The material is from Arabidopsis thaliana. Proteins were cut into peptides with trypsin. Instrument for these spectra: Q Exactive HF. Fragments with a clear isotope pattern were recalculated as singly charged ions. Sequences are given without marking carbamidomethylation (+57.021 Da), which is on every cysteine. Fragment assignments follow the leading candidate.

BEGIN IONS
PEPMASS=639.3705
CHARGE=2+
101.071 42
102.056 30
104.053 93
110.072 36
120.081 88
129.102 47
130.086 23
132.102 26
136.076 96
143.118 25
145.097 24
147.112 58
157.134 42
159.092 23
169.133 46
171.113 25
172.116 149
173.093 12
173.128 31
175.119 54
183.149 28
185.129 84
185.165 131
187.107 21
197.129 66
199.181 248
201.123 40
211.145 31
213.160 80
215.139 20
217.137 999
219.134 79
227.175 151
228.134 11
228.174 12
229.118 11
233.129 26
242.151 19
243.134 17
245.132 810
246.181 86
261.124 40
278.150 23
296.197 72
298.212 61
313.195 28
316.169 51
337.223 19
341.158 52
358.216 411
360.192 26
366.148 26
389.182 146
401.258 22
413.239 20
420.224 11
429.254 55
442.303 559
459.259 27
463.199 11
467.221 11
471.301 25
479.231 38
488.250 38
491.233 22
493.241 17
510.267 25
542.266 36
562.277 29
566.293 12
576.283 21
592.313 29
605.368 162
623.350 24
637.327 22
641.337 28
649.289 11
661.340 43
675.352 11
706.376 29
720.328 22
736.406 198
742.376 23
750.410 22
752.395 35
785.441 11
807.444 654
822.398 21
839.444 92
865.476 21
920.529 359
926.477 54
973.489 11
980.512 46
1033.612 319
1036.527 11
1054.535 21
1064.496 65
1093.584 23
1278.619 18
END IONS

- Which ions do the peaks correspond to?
  y_1 = 147.112, y_2 = 246.181, y_4 = 442.303, y_5 = 605.368, y_6 = 736.406, y_7 = 807.444, y_8 = 920.529, y_9 = 1033.612, b_2 = 245.132, b_3 = 358.216, b_4 = 471.301, y_1-H2O = 129.102, y_1-NH3 = 130.086, y_6-NH3²⁺ = 360.192, a_2 = 217.137, internal IA-CO = 157.134, internal PV-CO = 169.133, internal IA = 185.129, internal PV = 197.129, internal IL-CO = 199.181, internal IL = 227.175, internal YP-CO = 233.129, internal YP = 261.124, internal PVV = 296.197, internal LIA = 298.212, internal IAM = 316.169, internal AMY = 366.148, internal LIAM = 429.254, internal YPVV = 459.259, internal AMYP = 463.199, internal IAMY = 479.231, internal MYPV = 491.233, imm(M) = 104.053, imm(Y) = 136.076

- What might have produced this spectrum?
  MILIAMYPVVK, almost certain

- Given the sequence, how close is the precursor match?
  The m/z should be 639.3716 in theory, so the error is -1.8 ppm.